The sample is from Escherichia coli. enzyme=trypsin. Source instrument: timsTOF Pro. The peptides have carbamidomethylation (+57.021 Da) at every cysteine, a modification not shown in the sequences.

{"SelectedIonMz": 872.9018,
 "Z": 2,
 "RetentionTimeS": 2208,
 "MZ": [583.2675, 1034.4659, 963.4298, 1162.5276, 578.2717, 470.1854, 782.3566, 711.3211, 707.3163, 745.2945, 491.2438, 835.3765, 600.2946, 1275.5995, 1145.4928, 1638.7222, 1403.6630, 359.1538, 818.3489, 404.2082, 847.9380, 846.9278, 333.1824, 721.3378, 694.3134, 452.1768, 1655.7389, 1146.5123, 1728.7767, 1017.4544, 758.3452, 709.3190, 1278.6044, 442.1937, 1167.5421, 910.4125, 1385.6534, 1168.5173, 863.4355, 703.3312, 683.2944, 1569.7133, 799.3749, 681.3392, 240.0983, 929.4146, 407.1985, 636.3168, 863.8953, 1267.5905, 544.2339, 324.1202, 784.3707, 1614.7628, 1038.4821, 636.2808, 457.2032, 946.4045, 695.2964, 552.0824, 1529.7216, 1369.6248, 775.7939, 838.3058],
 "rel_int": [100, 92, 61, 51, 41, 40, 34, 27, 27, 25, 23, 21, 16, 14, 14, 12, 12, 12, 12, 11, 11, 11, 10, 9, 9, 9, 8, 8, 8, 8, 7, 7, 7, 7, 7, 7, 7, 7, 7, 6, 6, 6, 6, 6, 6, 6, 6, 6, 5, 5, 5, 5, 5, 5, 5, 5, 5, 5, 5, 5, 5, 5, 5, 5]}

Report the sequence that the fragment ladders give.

The precursor appears at m/z 872.9018 with charge 2+; its neutral mass is 1743.789 Da.

y series | from C-terminus | start H2O + H+ (19.018):
y ion 333.1824: +314.1646 = a gap that fits K + W (order open)
y ion 404.2082: +71.0258 = A
y ion 491.2438: +87.0356 = S
y ion 578.2717: +87.0279 = S
y ion 707.3163: +129.0446 = E
y ion 835.3765: +128.0602 = Q
y ion 963.4298: +128.0533 = Q
y ion 1034.4659: +71.0361 = A
y ion 1162.5276: +128.0617 = Q
y ion 1275.5995: +113.0719 = L/I
y ion 1403.6630: +128.0635 = Q
Whole peptide (MH+) minus the last y ion: 341.13 = a stretch of undetermined residues

The b ions, taken from the N-terminus, build up from a proton (1.007):
b ion 470.1854: +469.1781 = a stretch of undetermined residues
b ion 583.2675: +113.0821 = L/I
b ion 711.3211: +128.0536 = Q
b ion 782.3566: +71.0355 = A
b ion 910.4125: +128.0559 = Q
b ion 1038.4821: +128.0696 = Q
b ion 1167.5421: +129.0600 = E

Reading, N- to C-terminus: [gap 341.13]QLQAQQESSA[gap 314.1646] (unresolved stretches are given as masses). L is written for L/I.

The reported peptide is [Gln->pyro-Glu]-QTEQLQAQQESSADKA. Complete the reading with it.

341.13: [Gln->pyro-Glu]-QTE, 341.122 by calculation
314.1646: DKA, 314.159 by calculation
The peptide's calculated mass is 1743.791 Da.

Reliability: near certain
Annotation:
ion	m/z
b3-H2O	324.1202
y3	333.1824
TEQ internal	359.1538
y4	404.2082
b4-H2O	452.1768
AQQE internal	457.2032
b4	470.1854
y5	491.2438
y6	578.2717
b5	583.2675
b6-NH3	694.3134
y7	707.3163
b6	711.3211
y14-NH3²⁺	758.3452
b7	782.3566
y8-NH3	818.3489
y8	835.3765
parent-H2O²⁺	863.8953
b8	910.4125
y9-NH3	946.4045
y9	963.4298
y10-NH3	1017.4544
y10	1034.4659
b9	1038.4821
y11-NH3	1145.4928
y11	1162.5276
b10	1167.5421
y12	1275.5995
y13-H2O	1385.6534
y13	1403.6630
b15-NH3	1638.7222
b15	1655.7389